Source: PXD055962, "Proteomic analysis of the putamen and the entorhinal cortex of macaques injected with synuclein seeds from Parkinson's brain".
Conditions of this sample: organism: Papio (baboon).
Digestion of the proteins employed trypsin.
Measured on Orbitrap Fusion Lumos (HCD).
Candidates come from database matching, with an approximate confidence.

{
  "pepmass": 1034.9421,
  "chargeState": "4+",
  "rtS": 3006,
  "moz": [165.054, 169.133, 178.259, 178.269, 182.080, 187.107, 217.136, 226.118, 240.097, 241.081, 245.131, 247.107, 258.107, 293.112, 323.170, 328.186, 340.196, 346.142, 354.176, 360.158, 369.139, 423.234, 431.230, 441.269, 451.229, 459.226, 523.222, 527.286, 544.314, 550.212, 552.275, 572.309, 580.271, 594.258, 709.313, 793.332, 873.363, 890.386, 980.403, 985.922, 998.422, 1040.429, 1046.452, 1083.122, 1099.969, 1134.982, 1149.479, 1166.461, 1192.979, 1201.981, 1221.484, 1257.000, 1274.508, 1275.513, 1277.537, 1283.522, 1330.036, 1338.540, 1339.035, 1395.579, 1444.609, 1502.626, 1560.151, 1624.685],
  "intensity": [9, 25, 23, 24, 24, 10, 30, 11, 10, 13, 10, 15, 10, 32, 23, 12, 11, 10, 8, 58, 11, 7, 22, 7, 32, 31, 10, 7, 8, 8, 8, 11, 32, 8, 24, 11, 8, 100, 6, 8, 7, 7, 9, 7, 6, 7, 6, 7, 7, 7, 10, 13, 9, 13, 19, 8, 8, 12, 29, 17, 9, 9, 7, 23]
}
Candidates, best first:
1) LMDVLYASEEHEGHTEEPEAEEQAHEQQPPQQEEY [fairly high]
Mods: none; Elemental formula: C175H254N46O69S; Cleavages seen: 10 of 34; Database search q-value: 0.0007; Protein match: Microtubule-associated protein RP/EB family member 2 (MAPRE2, A0A8I5N022); Measured neutral mass: 4135.739 Da; Residues whose order the peaks leave open: L1-M2, Y6-E12, G13-E17, P18-Q27, P30-E34
Ion assignments: y1 at 182.080 | y6 at 793.332 | y7 at 890.386 | b2 at 245.131 | b3 at 360.158 | b4 at 459.226 | b5 at 572.309 | b12^2 at 709.313 | b17^2 at 985.922 | b27^2 at 1560.151 | b28^3 at 1083.122 | y2-H2O at 293.112 | y4-H2O at 550.212 | y7-NH3 at 873.363 | y11-NH3 at 1395.579 | a2 at 217.136 | a4 at 431.230 | a5 at 544.314 | QP internal at 226.118 | EQ-H2O internal at 240.097 | EQ internal at 258.107 | QPP internal at 323.170 | DVL internal at 328.186 | MDV internal at 346.142 | QQP internal at 354.176 | QQPP internal at 451.229 | HEQQ internal at 523.222 | PPQQE internal at 580.271